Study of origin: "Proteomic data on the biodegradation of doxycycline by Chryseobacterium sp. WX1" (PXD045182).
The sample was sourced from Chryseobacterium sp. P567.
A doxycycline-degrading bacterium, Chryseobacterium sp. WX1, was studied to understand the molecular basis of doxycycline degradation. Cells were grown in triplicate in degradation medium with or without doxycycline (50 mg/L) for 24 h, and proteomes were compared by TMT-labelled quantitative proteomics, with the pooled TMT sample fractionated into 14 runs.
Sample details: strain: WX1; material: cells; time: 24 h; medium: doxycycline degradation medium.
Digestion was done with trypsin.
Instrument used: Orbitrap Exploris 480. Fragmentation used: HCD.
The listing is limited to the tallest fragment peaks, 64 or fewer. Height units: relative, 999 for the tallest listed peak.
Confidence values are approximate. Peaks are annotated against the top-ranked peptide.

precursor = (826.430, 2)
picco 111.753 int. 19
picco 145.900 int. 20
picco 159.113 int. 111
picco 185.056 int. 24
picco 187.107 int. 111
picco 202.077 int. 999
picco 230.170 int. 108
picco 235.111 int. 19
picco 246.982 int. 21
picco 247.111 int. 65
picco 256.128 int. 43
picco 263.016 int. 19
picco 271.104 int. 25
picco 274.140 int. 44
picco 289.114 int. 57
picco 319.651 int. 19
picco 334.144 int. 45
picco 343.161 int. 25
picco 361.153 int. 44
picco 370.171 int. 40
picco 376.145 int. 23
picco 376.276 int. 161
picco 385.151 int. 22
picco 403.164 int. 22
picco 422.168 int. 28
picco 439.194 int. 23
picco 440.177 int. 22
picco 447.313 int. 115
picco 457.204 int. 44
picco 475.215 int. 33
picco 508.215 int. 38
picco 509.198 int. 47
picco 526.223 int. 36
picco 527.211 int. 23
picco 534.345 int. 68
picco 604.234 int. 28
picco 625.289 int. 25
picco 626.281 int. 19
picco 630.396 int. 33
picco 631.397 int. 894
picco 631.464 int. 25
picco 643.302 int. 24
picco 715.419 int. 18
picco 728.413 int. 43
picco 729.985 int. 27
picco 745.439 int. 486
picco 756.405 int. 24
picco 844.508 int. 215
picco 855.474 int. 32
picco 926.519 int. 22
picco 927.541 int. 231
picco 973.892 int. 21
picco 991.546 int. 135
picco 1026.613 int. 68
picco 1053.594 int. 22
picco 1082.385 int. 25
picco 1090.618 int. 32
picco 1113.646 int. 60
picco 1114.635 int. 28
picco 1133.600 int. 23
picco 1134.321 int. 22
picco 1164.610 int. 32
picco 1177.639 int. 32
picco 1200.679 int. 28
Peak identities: {"631.40": "y4", "745.44": "y5", "927.54": "y7-CH4SO", "844.51": "y6", "376.28": "y1", "991.55": "y7", "447.31": "y2", "187.11": "b2", "159.11": "a2", "230.17": "cleaved tag", "534.35": "y3", "1026.61": "y8-CH4SO", "247.11": "VM[+15.9949] internal", "1113.65": "y9-CH4SO", "289.11": "SNS internal", "334.14": "SVM[+15.9949] internal", "274.14": "b3", "361.15": "M[+15.9949]VN internal", "457.20": "b5-H2O", "256.13": "b3-H2O", "728.41": "y5-NH3", "370.17": "b4-H2O", "475.22": "b5", "1177.64": "y9", "1090.62": "y8", "1200.68": "y10-CH4SO", "271.10": "SNS-H2O internal", "643.30": "b7-H2O", "376.15": "SNSS internal"}
Interpretation: SVSNSSVM[+15.9949]VNPSAK[+229.1629] (confidence 0.99)
Modified residues: oxidation on M8 and a TMT 6/10/11-plex tag on K14
Calculated mass: 1650.8450 Da
Explained intensity: 65%
Cleavages seen: 11 of 13
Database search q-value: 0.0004
Neutral mass: 1650.845 Da